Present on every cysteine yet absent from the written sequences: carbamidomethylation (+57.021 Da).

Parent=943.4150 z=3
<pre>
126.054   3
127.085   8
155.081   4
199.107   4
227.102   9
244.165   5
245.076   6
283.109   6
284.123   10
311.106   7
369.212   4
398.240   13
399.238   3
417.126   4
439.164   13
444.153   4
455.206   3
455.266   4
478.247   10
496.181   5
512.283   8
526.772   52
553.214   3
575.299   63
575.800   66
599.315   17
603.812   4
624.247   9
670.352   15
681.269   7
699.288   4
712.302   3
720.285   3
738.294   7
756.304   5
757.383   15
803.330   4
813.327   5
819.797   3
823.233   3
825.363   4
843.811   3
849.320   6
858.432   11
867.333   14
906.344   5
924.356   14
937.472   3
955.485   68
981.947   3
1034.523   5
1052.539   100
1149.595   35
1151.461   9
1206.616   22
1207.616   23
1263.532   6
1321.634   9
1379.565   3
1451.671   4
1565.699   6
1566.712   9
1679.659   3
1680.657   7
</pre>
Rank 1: M[Oxidation]YQGGAGGEGPEIDEDGPPPTSASGGPGPK
Estimated confidence: very strong
Lower-ranked matches: n/a
Modified residues: oxidation on M1
Elemental formula: C118H178N32O47S
Monoisotopic mass: 2827.2243 Da
Explained intensity: 91%
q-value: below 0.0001
Protein: 70-kilodalton heat shock protein (KIW84_035566, A0A9D5B0W0)
Residues: 616-645
Organism: Pisum sativum
Residues whose order the peaks leave open: M1-Y2, P11-I13, D14-E15, P27-G28, P29-K30
Fragment matches:
int. GP-28 127.085
int. GP 155.081
int. PT 199.107
int. PE 227.102
y2 244.165
int. DE 245.076
a2 283.109
int. EGP 284.123
b2 311.106
y4 398.240
int. DEDG 417.126
b3 439.164
y5 455.266
y11^2+ 478.247
b4 496.181
y6 512.283
y12^2+ 526.772
b5 553.214
y13^2+ 575.299
y13^2+ isotope 575.800
y7 599.315
y14^2+ 603.812
b6 624.247
y8 670.352
b7 681.269
int. PEIDED 699.288
b8-18 720.285
b8 738.294
y9 757.383
b9-64 803.330
b9-18 849.320
y10 858.432
b9 867.333
b10-18 906.344
b10 924.356
y11-18 937.472
y11 955.485
y12-18 1034.523
y12 1052.539
y13 1149.595
y14 1206.616
y14 isotope 1207.616
b13 1263.532
y15 1321.634
y17 1565.699
y17 isotope 1566.712
b17 1679.659

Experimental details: Organism: Lathyrus oleraceus. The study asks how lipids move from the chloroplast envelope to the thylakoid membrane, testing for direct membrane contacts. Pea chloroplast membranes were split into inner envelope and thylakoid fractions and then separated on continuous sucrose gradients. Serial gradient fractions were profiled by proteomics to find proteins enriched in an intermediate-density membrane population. The sample: material: chloroplast membrane fraction; extract: sucrose gradient membrane fraction, in-gel tryptic digest. Digestion protease: trypsin. Tandem mass spectra were obtained on Orbitrap Eclipse.